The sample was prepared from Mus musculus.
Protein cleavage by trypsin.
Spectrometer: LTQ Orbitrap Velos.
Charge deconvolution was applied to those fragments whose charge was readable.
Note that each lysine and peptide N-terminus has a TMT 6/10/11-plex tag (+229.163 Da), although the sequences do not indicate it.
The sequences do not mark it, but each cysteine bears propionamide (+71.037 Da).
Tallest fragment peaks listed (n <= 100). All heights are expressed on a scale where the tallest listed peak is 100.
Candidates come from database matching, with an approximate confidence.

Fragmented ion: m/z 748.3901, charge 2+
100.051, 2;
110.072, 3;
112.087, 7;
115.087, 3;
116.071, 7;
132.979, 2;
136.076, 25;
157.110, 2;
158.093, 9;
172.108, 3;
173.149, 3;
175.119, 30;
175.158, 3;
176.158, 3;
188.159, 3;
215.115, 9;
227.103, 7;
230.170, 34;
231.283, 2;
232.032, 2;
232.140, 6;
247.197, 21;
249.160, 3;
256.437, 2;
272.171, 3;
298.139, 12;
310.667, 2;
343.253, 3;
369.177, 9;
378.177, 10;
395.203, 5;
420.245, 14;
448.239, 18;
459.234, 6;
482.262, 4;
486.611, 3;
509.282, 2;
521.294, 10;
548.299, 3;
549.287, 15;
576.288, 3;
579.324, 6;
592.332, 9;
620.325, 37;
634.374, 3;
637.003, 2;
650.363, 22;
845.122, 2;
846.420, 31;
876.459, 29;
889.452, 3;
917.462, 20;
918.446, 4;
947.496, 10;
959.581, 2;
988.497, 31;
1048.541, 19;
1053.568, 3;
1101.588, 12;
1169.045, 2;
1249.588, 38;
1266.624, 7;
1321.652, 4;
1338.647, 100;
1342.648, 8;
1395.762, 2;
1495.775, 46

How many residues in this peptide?
Length: 11 residues.

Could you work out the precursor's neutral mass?
1494.766 Da. Working: subtract the proton mass 1.00728 from the m/z, then multiply by 2.

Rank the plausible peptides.
W(+31.99)TAPEAALYGR
Conf.: 90%
Other contenders: n/a

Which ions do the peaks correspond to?
Imm-R-NH3 112.087 | Imm-Y 136.076 | y1-H2O 157.110 | y1-NH3 158.093 | y1 175.119 | y2-NH3 215.115 | PE internal 227.103 | cleaved tag 230.170 | y2 232.140 | APE internal 298.139 | APEA internal 369.177 | y3-NH3 378.177 | y3 395.203 | a1 420.245 | b1 448.239 | PEAAL internal 482.262 | a2 521.294 | b2 549.287 | y5 579.324 | a3 592.332 | b3 620.325 | y6 650.363 | b5 846.420 | y8 876.459 | b6 917.462 | y9 947.496 | b7 988.497 | y10 1048.541 | b8 1101.588 | b10 1321.652 | precursor 1495.775

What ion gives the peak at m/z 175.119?
Assignment for m/z 175.119: y1, i.e. the last residue (R), charge 1+.

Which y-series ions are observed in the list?
y1, y2, y3, y5, y6, y8, y9 and y10.

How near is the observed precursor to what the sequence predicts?
Theoretical m/z = 748.3908, thus error = -0.9 ppm.